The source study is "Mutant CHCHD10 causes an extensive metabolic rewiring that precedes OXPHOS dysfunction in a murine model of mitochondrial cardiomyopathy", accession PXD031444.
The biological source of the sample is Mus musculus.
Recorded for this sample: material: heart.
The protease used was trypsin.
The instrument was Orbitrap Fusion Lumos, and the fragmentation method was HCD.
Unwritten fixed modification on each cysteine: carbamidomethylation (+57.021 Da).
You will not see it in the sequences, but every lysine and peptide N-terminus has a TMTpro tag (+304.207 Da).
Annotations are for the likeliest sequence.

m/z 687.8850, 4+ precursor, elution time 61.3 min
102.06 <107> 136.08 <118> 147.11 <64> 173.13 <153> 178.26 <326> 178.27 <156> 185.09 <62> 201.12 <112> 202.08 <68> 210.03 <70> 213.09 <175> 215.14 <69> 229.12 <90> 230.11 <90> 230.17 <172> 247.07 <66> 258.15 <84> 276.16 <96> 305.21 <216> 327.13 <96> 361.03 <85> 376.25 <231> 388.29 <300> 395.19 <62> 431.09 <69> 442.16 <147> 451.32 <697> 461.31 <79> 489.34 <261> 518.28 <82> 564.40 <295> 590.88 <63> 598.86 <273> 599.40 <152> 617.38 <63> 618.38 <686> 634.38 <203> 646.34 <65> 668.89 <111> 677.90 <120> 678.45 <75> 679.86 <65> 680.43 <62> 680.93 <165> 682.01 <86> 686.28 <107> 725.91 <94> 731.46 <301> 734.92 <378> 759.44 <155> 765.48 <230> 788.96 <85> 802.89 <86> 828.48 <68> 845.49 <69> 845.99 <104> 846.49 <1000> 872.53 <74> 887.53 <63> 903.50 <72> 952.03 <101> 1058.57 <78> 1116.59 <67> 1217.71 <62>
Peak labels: 451.32 = y(1) +K; 564.40 = y(2) +L; 678.45 = y(3) +N; 765.48 = y(4) +S; 680.93 = y(6)^2 +YK; 788.96 = y(8)^2 +DT; 845.99 = y(9)^2 +N; 903.50 = y(10)^2 +D; 952.03 = y(11)^2 +P; 376.25 = b(1) +A; 489.34 = b(2) +L; 618.38 = b(3) +E; 731.46 = b(4) +L; 846.49 = b(5) +D; 1058.57 = b(7) +PD; 590.88 = y(5)-17^2; 828.48 = b(5)-18; 185.09 = int DP-28; 201.12 = int LD-28; 202.08 = int SN; 213.09 = int DP; 229.12 = int LD; 327.13 = int PDN; 442.16 = int DPDN; 102.06 = immonium E; 136.08 = immonium Y; 305.21 = whole tag
Best match: ALELDPDNDTYKSNLK
P(correct): 0.99
Modifications: only the fixed ones | Chemical formula: C103[13C]21H201N23[15N]6O39 | Monoisotopic mass: 2747.5163 Da | Intensity explained: 57% | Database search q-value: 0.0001 | Taxon: Mus musculus | Neutral mass: 2747.511 Da | Order taken from the database: D9-T10, Y11-K12